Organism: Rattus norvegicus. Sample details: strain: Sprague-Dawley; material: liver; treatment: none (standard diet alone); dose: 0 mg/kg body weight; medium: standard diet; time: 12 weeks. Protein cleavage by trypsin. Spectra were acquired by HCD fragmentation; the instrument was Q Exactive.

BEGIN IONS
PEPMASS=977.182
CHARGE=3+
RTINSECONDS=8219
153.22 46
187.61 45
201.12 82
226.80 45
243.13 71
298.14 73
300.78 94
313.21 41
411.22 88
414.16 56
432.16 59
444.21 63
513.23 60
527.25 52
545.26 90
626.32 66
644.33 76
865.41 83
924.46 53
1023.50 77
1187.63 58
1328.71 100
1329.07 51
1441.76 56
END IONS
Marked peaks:
* 1328.71 = y12
* 545.26 = b5
* 201.12 = b2
* 644.33 = b6
* 298.14 = b3-H2O
* 626.32 = b6-H2O
* 444.21 = b4
* 527.25 = b5-H2O
Suggested sequence: LSDQTVLFQGAGEAALGIAHLIVM(+15.99)AMEK, speculative; or LSDQTVLFQGAGEAALGIAHLIVMAM(+15.99)EK, speculative
Same sequence; the site is what is uncertain.
Measured neutral mass: 2928.524 Da